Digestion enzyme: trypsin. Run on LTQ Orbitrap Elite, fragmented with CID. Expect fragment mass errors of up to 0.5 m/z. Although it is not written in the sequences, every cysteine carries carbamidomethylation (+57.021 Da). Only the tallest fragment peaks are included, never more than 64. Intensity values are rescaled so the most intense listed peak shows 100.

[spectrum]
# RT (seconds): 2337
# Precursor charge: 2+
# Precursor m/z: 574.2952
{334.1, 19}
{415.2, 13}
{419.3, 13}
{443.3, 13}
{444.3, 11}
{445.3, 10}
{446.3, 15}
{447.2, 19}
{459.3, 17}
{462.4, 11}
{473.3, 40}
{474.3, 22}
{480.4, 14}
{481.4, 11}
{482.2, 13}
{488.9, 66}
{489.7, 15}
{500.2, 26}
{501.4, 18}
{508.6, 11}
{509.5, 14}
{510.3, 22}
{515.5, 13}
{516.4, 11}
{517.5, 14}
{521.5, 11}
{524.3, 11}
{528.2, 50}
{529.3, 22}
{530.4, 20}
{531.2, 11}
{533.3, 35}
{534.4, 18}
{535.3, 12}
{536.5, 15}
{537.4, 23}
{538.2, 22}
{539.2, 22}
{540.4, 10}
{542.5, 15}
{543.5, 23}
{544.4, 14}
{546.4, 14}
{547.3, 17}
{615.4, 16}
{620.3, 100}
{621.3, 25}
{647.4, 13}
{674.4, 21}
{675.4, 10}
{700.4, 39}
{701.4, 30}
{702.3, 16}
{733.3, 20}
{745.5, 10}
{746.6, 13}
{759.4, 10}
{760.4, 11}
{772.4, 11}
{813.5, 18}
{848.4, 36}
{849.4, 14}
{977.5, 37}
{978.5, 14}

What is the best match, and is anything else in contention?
{"GLEDISSGELK": "confident"}

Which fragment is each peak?
ion	m/z
y4	446.3
y5	533.3
y6	620.3
y7	733.3
y8	848.4
y9	977.5
b4	415.2
b5	528.2
b5-H2O	510.3
b5 isotope	529.3
y6 isotope	621.3
y8 isotope	849.4
y9 isotope	978.5

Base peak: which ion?
m/z: 620.3 | Ion: y6 | Description: the last 6 residues (SSGELK), charge 1+

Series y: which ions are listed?
y4, y5, y6, y7, y8 and y9.

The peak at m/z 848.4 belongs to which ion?
The ion y8 accounts for m/z 848.4: the last 8 residues (DISSGELK), charge 1+.

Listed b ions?
b4 and b5.